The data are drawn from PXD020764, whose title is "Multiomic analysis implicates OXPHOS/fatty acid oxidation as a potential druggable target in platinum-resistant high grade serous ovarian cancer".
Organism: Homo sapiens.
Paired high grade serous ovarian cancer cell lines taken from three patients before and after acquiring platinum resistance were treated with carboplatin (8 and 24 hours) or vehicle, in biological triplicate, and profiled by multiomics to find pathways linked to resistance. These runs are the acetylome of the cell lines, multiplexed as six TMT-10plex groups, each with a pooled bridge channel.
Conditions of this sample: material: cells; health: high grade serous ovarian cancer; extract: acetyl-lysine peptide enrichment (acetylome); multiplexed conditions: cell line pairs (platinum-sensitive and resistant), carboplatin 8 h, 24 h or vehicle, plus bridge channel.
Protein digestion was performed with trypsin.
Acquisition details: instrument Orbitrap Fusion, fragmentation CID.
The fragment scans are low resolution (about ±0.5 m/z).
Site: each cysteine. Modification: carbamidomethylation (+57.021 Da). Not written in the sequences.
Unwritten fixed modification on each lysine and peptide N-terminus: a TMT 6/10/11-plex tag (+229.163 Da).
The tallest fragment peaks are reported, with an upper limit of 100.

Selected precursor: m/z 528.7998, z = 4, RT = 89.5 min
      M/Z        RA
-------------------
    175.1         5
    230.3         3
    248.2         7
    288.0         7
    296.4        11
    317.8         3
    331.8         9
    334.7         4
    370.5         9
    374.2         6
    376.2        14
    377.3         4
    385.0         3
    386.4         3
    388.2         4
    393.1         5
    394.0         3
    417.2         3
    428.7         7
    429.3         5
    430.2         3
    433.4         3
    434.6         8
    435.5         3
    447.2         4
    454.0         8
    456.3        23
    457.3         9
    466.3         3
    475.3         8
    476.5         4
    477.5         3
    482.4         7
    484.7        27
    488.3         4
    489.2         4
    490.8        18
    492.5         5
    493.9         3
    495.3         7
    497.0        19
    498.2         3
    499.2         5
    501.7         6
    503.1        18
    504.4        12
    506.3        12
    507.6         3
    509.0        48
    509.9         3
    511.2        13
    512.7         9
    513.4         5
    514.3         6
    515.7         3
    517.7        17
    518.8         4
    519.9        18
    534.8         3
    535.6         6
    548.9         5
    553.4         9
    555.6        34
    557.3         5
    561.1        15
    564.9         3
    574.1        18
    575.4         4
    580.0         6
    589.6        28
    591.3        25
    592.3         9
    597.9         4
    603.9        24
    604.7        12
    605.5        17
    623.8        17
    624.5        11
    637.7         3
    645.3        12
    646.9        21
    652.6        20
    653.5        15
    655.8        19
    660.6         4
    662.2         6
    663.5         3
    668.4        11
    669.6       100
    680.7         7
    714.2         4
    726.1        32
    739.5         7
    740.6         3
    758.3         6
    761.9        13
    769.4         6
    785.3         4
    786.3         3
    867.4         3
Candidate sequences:
#1 RLYIMTLGCLAPYRR (very high, 99%)
Formula: C92[13C]4H159N26[15N]O22S2; Theoretical neutral mass: 2111.1699 Da; Precursor error: +0.1 ppm; Intensity explained: 33%; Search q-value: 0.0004; Protein match: N-alpha-acetyltransferase 50 (NAA50, Q9GZZ1); Taxon: Homo sapiens; Residues whose order the peaks leave open: L2-M5, C9-A11, P12-R14
Peak assignments: y1 at 175.1, y4++ at 296.4, b1 at 386.4, y8++ at 497.0, b6++ at 504.4, y9++ at 553.4, b7++ at 561.1, b8++ at 589.6, y4 at 591.3, y4 13C at 592.3, y10++ at 603.9, b3-NH3 or y5-NH3 at 645.3, b14+++ at 646.9, b9++ or y11++ at 669.6, y12++ or b10++ at 726.1, b11++ at 761.9